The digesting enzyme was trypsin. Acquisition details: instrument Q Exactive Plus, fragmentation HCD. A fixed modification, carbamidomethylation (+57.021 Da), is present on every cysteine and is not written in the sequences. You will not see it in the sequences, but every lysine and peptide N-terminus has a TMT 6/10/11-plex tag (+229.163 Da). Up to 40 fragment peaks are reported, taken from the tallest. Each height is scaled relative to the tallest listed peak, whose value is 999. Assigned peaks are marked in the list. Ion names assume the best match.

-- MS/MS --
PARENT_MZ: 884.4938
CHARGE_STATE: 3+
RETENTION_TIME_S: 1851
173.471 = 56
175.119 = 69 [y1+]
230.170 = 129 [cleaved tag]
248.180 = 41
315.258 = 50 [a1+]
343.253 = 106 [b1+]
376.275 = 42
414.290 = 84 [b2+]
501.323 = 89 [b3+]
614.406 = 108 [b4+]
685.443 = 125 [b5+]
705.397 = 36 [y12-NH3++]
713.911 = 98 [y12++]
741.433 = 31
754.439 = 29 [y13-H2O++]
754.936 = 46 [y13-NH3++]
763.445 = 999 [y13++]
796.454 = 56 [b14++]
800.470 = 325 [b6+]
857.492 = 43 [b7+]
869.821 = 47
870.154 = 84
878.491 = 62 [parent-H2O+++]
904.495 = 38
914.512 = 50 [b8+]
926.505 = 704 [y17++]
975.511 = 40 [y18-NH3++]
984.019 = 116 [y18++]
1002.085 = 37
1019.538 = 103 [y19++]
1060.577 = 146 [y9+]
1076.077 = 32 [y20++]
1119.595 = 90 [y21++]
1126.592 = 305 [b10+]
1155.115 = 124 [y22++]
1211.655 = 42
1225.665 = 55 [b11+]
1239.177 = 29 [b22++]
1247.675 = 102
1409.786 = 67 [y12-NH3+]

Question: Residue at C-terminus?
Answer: R, arginine.

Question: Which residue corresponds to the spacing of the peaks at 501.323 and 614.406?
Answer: The observed gap, 113.083, agrees with the residue mass of leucine or isoleucine (L/I), 113.084.

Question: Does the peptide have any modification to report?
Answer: Yes. To report: deamidation on N6.

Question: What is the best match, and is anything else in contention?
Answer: LASIAN[+0.9840]GGPDVPLRPLTVWTSTR [near certain, 99%]

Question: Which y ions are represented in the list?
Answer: y1, y9, y12, y13, y17, y18, y19, y20, y21 and y22.